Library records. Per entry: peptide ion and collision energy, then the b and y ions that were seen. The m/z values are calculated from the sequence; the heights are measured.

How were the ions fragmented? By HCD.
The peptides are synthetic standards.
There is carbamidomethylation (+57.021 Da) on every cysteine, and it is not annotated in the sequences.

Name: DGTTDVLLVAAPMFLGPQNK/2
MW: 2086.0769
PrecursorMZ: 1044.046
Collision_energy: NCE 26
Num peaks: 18
486.267 110 y(4)
490.178 60 b(5)
543.289 200 y(5)
587.308 40 y(11)^2
589.246 150 b(6)
656.373 110 y(6)
702.330 310 b(7)
803.441 70 y(7)
815.415 370 b(8)
914.483 150 b(9)
985.520 170 b(10)
1031.534 989 y(9)
1056.557 80 b(11)
1102.571 649 y(10)
1173.609 999 y(11)
1272.677 599 y(12)
1385.761 430 y(13)
1498.845 240 y(14)

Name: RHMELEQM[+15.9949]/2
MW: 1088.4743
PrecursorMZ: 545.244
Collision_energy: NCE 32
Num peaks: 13
166.053 819 y(1)
277.629 130 b(4)^2
294.112 160 y(2)
294.167 160 b(2)
334.171 130 b(5)^2
398.692 170 b(6)^2
425.208 180 b(3)
462.721 60 b(7)^2
536.238 30 y(4)
554.250 769 b(4)
667.334 519 b(5)
796.377 999 b(6)
924.436 430 b(7)

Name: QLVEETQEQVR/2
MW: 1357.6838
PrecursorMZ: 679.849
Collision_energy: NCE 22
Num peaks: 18
175.119 285 y(1)
242.150 606 b(2)
274.187 143 y(2)
341.218 392 b(3)
402.246 214 y(3)
470.261 107 b(4)
509.744 250 y(8)^2
531.289 321 y(4)
559.278 214 y(9)^2
599.304 71 b(5)
659.347 357 y(5)
700.351 36 b(6)
760.395 714 y(6)
889.437 606 y(7)
957.452 36 b(8)
1018.480 999 y(8)
1117.548 892 y(9)
1184.579 36 b(10)

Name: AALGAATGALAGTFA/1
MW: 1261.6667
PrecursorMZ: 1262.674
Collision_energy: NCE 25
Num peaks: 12
556.309 150 b(7)
613.330 230 b(8)
650.351 130 y(7)
684.367 509 b(9)
707.372 110 y(8)
797.452 999 b(10)
808.420 140 y(9)
868.489 669 b(11)
925.510 160 b(12)
1026.558 410 b(13)
1120.600 100 y(13)
1173.626 450 b(14)

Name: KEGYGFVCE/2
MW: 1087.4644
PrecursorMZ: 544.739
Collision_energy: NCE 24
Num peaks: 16
148.060 360 y(1)
258.145 20 b(2)
308.091 999 y(2)
315.166 10 b(3)
391.198 80 b(7)^2
407.159 130 y(3)
471.213 110 b(8)^2
478.230 70 b(4)
535.251 40 b(5)
554.228 30 y(4)
611.249 30 y(5)
682.320 250 b(6)
774.313 10 y(6)
781.388 899 b(7)
831.334 20 y(7)
941.419 260 b(8)